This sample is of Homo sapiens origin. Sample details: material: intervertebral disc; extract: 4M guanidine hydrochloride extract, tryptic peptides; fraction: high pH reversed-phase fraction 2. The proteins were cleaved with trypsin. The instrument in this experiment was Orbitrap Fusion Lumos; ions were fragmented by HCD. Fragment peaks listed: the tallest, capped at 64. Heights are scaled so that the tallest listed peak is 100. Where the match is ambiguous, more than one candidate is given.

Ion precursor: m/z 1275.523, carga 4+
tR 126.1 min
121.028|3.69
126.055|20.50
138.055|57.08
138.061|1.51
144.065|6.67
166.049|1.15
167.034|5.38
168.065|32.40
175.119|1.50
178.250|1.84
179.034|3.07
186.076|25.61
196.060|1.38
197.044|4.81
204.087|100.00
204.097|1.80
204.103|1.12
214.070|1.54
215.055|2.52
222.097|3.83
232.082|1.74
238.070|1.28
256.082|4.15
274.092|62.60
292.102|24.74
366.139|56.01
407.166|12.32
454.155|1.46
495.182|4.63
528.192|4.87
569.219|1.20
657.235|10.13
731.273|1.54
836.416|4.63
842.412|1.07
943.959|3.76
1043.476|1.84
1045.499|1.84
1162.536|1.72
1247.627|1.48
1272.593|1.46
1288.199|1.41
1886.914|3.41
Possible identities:
#1 LANLTQGEDQYYLR with an N-glycan of about 3414 Da, composition not settled, taking the precursor as the M+1 isotope peak (confidence 90%)
Neutral mass: 5098.063 Da
Peaks accounted for: y1 at 175.119; y8 at 1043.476; y10 at 1272.593; ox HexNAc fragment at 138.055; ox HexNAc fragment at 144.065; ox HexNAc-2H2O at 168.065; ox HexNAc-H2O at 186.076; ox HexNAc at 204.087; ox NeuAc-H2O at 274.092; ox NeuAc at 292.102; ox HexHexNAc at 366.139; ox Hex2HexNAc at 528.192; ox HexHexNAcNeuAc at 657.235; Y0 2+ at 842.412; Y1 2+ at 943.959; Y2 2+ at 1045.499; Y1 at 1886.914